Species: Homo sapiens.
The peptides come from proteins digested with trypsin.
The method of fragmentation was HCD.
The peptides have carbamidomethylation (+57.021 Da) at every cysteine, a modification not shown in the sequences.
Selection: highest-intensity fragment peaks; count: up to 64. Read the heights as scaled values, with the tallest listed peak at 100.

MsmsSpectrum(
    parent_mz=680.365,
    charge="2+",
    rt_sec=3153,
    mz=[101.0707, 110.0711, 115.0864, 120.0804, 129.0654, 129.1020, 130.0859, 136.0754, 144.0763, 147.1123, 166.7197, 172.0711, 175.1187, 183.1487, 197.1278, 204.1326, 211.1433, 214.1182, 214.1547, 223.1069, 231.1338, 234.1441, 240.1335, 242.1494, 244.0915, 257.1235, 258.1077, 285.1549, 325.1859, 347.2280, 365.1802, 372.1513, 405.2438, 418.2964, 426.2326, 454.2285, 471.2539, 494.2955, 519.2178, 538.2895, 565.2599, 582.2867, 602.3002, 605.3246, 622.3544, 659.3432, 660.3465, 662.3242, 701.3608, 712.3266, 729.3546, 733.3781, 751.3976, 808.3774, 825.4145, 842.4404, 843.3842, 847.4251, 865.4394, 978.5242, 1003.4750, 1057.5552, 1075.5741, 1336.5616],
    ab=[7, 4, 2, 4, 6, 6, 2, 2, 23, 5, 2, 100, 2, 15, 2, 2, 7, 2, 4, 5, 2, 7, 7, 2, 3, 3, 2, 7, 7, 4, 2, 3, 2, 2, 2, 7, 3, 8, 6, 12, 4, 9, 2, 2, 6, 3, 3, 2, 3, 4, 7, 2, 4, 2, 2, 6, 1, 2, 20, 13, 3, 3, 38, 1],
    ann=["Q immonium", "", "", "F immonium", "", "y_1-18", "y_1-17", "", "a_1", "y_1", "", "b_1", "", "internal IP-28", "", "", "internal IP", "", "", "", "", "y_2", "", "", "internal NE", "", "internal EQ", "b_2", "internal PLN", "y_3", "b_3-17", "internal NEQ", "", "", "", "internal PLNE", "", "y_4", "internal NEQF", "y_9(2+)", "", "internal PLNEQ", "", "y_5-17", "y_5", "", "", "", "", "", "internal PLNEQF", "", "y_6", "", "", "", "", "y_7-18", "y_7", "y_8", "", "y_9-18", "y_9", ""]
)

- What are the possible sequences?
  (carb)-QIPLNEQFLSK [0.99]

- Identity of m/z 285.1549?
  You are looking at b_2 at m/z 285.1549, which corresponds to the first 2 residues (QI), charge 1+.